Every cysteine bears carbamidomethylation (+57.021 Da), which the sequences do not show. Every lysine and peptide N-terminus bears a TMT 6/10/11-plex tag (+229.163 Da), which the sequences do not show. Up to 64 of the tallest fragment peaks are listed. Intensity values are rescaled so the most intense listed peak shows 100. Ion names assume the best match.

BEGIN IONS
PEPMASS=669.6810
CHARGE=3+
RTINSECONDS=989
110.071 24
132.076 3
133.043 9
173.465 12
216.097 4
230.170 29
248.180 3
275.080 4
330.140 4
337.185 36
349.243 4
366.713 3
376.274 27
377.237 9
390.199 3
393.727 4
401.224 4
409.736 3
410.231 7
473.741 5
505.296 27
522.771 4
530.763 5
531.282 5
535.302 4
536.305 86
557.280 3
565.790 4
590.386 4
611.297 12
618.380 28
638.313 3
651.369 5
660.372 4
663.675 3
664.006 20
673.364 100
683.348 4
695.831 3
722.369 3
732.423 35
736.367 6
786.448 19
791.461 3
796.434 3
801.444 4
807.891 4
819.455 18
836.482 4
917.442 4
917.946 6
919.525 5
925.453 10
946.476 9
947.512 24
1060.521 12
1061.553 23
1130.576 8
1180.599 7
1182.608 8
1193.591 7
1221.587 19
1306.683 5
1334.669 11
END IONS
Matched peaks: {"y1 +K": 376.274, "y2 +C": 536.305, "y3 +H": 673.364, "y3++": 337.185, "y4 +I": 786.448, "y4++": 393.727, "y5 +C": 946.476, "y5++": 473.741, "y6 +N": 1060.521, "y6++": 530.763, "y8++ +SQ": 638.313, "b1 +F": 377.237, "b2 +Q": 505.296, "b3 +I": 618.380, "b4 +N": 732.423, "b5 +S": 819.455, "b6 +Q": 947.512, "b7 +N": 1061.553, "b8 +C": 1221.587, "b9 +I": 1334.669, "b10++ +H": 736.367, "b5-H2O": 801.444, "a1": 349.243, "a3": 590.386, "a5": 791.461, "a8": 1193.591, "a9": 1306.683, "prec-H2O+++": 663.675, "prec-NH3+++": 664.006, "int. SQ": 216.097, "int. NC": 275.080, "int. NSQ": 330.140, "immonium H": 110.071, "immonium C(cam)": 133.043, "tag ion": 230.170}
Proposed sequence: FQINSQNCIHCK
Match confidence: 0.99
Modifications: only the fixed ones | Taxon: Chaetomium thermophilum | Residues whose order the peaks leave open: none

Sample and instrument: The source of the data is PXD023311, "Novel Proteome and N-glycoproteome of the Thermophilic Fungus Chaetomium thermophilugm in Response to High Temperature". Species of origin: Thermochaetoides thermophila. Sample conditions: strain: CGMCC 3.17990; material: mycelium; medium: CCM medium; time: 3 days growth; temperature: 30, 50 and 55 °C mixed in one TMT set; fraction: 3. Digested with trypsin. Peptides were fragmented with HCD and the spectra were recorded on Q Exactive Plus.